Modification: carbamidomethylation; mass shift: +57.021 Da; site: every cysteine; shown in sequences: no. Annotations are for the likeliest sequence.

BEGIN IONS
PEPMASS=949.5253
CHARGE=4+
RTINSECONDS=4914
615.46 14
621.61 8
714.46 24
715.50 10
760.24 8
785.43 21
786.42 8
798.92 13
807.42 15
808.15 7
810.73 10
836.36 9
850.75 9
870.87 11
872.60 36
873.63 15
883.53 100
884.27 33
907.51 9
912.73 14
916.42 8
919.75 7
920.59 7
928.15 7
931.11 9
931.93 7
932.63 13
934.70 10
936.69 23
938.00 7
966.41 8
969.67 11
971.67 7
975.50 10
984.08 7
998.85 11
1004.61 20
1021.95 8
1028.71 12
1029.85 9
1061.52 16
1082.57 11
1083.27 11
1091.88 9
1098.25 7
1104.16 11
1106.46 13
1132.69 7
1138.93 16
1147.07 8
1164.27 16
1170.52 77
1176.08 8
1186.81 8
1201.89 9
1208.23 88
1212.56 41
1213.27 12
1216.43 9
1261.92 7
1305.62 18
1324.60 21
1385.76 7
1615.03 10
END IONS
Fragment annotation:
| m/z | ion |
|---|---|
| 615.46 | y5 |
| 785.43 | y7 +AV |
| 971.67 | y9 +VS |
| 1028.71 | y10 +G |
| 1186.81 | y12 +GT |
| 1091.88 | y20^2 |
| 621.61 | b11^2 |
| 807.42 | b14^2 +WSV |
| 1138.93 | b20^2 |
| 1212.56 | b21^2 +F |
| 1305.62 | b22^2 +W |
| 870.87 | b22^3 |
| 1004.61 | b27^3 |
| 1615.03 | y15-H2O |
| 714.46 | y6 or b12^2 |
| 872.60 | y8 or b7 |
| 975.50 | y27^3 or b26^3 |
| 786.42 | y7 13C |
| 1029.85 | y10 13C |
Suggested sequence: RTFQPELLGQAWSVPNKPLLFWGTGVSAVQQALR - fairly high
PTMs: none; Molecular formula: C176H272N48O46; Calculated monoisotopic mass: 3794.0420 Da; Error: +7.9 ppm; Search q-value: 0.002; Neutral mass: 3794.072 Da

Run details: Sampled organism(s): Trypanosoma brucei brucei TREU927. Protease: trypsin. The instrument in this experiment was LTQ Orbitrap Elite. The fragment scans are low resolution (about ±0.5 m/z).